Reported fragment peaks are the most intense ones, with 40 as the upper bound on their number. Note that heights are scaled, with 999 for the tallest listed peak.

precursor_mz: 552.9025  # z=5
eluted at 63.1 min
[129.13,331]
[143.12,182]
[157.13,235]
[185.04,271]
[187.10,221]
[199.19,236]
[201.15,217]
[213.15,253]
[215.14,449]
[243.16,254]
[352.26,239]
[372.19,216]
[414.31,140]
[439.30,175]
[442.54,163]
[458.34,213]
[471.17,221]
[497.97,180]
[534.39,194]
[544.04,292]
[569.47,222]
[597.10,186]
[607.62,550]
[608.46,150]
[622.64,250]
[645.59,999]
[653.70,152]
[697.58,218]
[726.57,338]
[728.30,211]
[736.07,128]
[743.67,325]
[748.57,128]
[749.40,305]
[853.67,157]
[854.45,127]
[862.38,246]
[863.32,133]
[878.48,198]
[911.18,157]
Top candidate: IEEVLSGVLDTELRYKPDLKEASR
Probability correct: 0.99
Modifications: none
Chemical formula: C121H202N32O41
Monoisotopic mass: 2759.4705 Da
Backbone bonds with an ion: 11 of 23
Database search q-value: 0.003
Protein match: Protein SON (Son, Q9QX47)
Residues: 65-88
Precursor neutral mass: 2759.476 Da
Order not fixed by the main ion series: I1-E2, T11-K16, P17-D18, L19-R24
Matched peaks: y1-H2O 157.13 | a2 215.14 | b2 243.16 | y6^2+ 352.26 | b3 372.19 | y8^2+ 458.34 | b4 471.17 | y14^3+ 569.47 | y15^3+ 607.62 | y16^3+ 645.59 | y18^3+ 697.58 | y19^3+ 726.57 | b7 728.30 | y14^2+ 853.67 | y15^2+ 911.18

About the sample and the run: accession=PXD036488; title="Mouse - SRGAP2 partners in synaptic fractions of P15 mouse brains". Species of origin: Mus musculus. The enzyme used for digestion was trypsin. Fragmentation: HCD; instrument: Orbitrap Fusion. Fragment m/z values are accurate only to about 0.5.